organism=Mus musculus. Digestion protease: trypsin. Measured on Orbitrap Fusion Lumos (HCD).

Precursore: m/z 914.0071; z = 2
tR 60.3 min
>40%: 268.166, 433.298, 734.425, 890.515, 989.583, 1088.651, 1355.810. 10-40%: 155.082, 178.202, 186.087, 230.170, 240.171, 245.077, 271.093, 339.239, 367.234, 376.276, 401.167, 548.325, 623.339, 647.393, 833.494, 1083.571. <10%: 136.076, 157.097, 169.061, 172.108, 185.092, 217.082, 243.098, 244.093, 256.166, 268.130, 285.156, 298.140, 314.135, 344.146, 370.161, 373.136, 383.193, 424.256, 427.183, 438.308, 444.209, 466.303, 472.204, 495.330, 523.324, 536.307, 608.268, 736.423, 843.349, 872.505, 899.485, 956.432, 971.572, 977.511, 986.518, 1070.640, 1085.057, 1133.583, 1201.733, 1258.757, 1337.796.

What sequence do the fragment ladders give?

Precursor at m/z 914.0071 and 2+, hence neutral mass 1826.000 Da.

Series: y; read from: C-terminus; start: water plus a proton (19.018):
y1 376.276: +357.258 = K(+229.16)
y2 433.298: +57.022 = G
y3 548.325: +115.027 = D
y4 647.393: +99.068 = V
y5 734.425: +87.032 = S
y6 833.494: +99.069 = V
y7 890.515: +57.021 = G
y8 989.583: +99.068 = V
y9 1088.651: +99.068 = V
y10 1201.733: +113.082 = L/I
y11 1258.757: +57.024 = G
y12 1355.810: +97.053 = P
The gap from the last y ion to the whole peptide (MH+) is 471.20, which corresponds to a stretch that the mass alone does not identify

b ladder, read from the N-terminal end, beginning with a proton (1.007):
b2 245.077: +244.070 = a gap (could be D + E, or M(+15.99) + P, in either order)
b3 344.146: +99.069 = V
b4 401.167: +57.021 = G
b5 472.204: +71.037 = A

Combined: <244.070>VGAPGLVVGVSVDGK(+229.16). These steps give only the mass of each gap. Mass does not tell L from I, so L stands for either.

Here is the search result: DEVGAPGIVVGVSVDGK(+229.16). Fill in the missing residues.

DE accounts for the 244.070 gap (calc. 244.070).
The peptide's calculated mass is 1825.999 Da.

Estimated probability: 0.99
Identified fragments:
* 890.515 = y7
* 433.298 = y2
* 989.583 = y8
* 734.425 = y5
* 1088.651 = y9
* 268.166 = internal PGI
* 1355.810 = y12
* 367.234 = internal PGIV
* 548.325 = y3
* 245.077 = b2
* 230.170 = cleaved tag
* 155.082 = internal PG
* 647.393 = y4
* 833.494 = y6
* 376.276 = y1
* 401.167 = b4
* 217.082 = a2
* 523.324 = internal PGIVVG
* 466.303 = internal PGIVV
* 344.146 = b3
* 1258.757 = y11
* 157.097 = internal VG
* 472.204 = b5
* 1201.733 = y10
* 872.505 = y7-H2O
* 971.572 = y8-H2O
* 1337.796 = y12-H2O
* 1070.640 = y9-H2O
* 256.166 = internal VVG
* 444.209 = a5
* 608.268 = b7-H2O